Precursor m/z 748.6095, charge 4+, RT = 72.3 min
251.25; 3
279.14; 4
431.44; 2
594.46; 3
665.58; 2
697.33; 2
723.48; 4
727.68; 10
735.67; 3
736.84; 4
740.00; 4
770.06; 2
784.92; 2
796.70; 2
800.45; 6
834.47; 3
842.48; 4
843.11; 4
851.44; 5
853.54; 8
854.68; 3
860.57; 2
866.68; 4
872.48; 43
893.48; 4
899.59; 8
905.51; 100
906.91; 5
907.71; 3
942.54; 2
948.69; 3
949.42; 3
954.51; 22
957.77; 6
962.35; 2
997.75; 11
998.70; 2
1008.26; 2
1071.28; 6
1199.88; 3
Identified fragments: 251.25 -> a2, 279.14 -> b2, 431.44 -> y4, 594.46 -> y5, 723.48 -> y6, 727.68 -> y12++, 842.48 -> y14++, 851.44 -> y7, 853.54 -> y22+++, 872.48 -> y23+++, 905.51 -> y24+++, 906.91 -> y15++, 954.51 -> y25+++, 957.77 -> y16++, 962.35 -> b17++, 997.75 -> b18++, 1008.26 -> y17++, 1071.28 -> b19++, 1199.88 -> b21++
Candidates:
1) MFVGGLRDTTTEDDVREAFQEYGNIK: confident
Elemental formula: C129H199N35O45S; Monoisotopic mass: 2990.4080 Da; Precursor mass error: +0.3 ppm; Matched intensity: 78%; Backbone bonds with an ion: 15 of 25; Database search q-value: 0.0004; Order not shown by the fragments: G5-T9, V15-E17, G23-K26

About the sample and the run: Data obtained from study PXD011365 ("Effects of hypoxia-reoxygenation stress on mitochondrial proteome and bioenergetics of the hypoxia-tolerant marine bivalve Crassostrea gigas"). The sample was taken from Magallana gigas. Recorded for this sample: material: gill mitochondria. The digest was prepared with trypsin. The technique used to fragment the peptides was CID. Fragment tolerance: 0.5 m/z.